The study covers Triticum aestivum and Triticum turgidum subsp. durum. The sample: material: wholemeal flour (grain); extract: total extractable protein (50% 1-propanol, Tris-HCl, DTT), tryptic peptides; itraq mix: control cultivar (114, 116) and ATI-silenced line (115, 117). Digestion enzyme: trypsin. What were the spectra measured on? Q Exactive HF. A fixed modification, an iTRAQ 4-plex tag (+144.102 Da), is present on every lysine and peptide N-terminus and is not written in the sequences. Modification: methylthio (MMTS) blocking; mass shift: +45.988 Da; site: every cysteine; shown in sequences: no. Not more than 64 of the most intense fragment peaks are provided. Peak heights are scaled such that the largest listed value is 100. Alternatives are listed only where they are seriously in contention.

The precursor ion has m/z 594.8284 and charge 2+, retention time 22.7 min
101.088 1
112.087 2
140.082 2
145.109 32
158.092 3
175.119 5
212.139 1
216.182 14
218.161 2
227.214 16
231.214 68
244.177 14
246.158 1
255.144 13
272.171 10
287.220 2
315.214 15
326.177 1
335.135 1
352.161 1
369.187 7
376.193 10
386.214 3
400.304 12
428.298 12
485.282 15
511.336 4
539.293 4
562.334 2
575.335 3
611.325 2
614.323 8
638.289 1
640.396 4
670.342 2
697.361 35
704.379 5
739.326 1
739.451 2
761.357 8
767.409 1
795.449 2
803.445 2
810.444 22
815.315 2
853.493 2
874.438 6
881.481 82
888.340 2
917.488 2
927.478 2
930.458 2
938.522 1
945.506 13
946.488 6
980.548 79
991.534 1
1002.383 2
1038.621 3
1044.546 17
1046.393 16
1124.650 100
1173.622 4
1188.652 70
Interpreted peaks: 112.087 immonium R-NH3 | 145.109 cleaved tag | 158.092 y1-NH3 | 175.119 y1 | 216.182 a1 | 244.177 b1 | 255.144 y2-NH3 | 272.171 y2 | 287.220 a2 | 315.214 b2 | 369.187 y3-NH3 | 386.214 y3 | 400.304 a3 | 428.298 b3 | 485.282 y4 | 511.336 b4-CH4SO | 575.335 b4 | 614.323 y5 | 697.361 y6-CH4SO | 704.379 b5 | 761.357 y6 | 803.445 b6 | 810.444 y7-CH4SO | 853.493 b7-CH4SO | 874.438 y7 | 881.481 y8-CH4SO | 917.488 b7 | 927.478 y8-H2O | 1188.652 precursor
Putative peptide: VAIM[+15.9949]EVNPR (confident)
Mods: oxidation on M4
Backbone bonds with an ion: 8 of 8
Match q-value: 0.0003
Neutral mass: 1187.642 Da
Order not shown by the fragments: none